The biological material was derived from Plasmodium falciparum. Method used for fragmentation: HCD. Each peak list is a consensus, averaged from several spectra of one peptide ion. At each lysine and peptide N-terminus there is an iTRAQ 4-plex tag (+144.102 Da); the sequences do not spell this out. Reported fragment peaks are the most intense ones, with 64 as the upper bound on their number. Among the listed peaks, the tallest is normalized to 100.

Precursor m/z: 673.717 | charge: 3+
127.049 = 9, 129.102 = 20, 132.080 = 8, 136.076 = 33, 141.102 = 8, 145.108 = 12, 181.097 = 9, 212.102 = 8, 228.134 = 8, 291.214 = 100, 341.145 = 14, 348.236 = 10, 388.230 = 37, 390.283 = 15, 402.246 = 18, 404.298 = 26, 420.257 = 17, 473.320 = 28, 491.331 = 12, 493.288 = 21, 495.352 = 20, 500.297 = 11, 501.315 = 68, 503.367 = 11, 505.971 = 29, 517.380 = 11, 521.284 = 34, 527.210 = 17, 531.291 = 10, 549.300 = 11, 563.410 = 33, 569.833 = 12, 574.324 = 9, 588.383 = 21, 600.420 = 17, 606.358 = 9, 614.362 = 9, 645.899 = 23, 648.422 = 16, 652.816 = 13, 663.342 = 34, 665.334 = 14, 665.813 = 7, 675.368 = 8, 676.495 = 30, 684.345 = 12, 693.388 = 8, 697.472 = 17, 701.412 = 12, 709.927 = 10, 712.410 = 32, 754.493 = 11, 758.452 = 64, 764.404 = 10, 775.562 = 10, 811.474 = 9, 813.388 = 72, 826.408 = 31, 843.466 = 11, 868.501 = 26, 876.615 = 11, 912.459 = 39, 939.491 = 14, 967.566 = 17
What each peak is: 291.214 y(1), 420.257 y(2), 549.300 y(3), 663.342 y(4), 826.408 y(5), 939.491 y(6), 388.230 b(3), 501.315 b(4), 712.410 b(6), 811.474 b(7), 868.501 b(8), 967.566 b(9), 402.246 y(2)-H2O, 531.291 y(3)-H2O, 473.320 a(4), 136.076 immonium Y, 145.108 whole tag
Call: SVGIPNVGVIIYNEEK
Confidence: near certain, 99%
Alternative assignments: none close
Chemical formula: C86[13C]6H151N21[15N]2O27; Intensity explained: 38%; Bond coverage: 12 of 15; Residues the ladder does not order: S1-G3, P5-N6